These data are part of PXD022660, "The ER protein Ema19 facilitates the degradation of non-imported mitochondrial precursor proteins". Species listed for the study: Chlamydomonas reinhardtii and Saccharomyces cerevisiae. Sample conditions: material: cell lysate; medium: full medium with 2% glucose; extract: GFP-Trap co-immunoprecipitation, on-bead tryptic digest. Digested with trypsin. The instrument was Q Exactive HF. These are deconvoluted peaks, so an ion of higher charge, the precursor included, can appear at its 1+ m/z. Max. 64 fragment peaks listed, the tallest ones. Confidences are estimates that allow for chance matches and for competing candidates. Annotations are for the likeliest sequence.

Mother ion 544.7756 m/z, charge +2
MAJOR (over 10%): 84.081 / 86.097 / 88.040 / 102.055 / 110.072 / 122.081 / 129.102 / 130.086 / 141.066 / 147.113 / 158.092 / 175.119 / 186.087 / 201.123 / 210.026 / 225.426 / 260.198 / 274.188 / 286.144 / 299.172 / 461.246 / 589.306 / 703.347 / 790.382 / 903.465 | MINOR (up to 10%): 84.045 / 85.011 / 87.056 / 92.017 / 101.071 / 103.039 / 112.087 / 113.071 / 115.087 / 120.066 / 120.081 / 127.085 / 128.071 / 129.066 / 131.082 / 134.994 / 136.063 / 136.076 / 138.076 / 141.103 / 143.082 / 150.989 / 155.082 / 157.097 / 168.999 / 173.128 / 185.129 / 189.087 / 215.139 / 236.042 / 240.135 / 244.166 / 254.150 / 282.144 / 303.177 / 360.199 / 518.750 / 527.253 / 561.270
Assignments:
| m/z | ion |
|---|---|
| 175.119 | y1 |
| 303.177 | y2 |
| 360.199 | y3 |
| 461.246 | y4 |
| 589.306 | y5 |
| 703.347 | y6 |
| 790.382 | y7 |
| 903.465 | y8 |
| 186.087 | b2 |
| 299.172 | b3 |
| 282.144 | b3-NH3 |
| 87.056 | a1 |
| 158.092 | a2 |
| 173.128 | int LS-CO |
| 185.129 | int AL |
| 201.123 | int LS |
| 84.045 | Q-NH3 immonium |
| 86.097 | L/I immonium |
| 101.071 | Q immonium |
| 112.087 | R-NH3 immonium |
Possible sequences:
* NALSNQTGQR	very high, 99%
PTMs: none
Calculated mass: 1087.5370 Da
Protein: Heat shock protein 42 (HSP42, Q12329)
Location: 15-24
Taxon: Saccharomyces cerevisiae
Peptide ends: one end was not made by the enzyme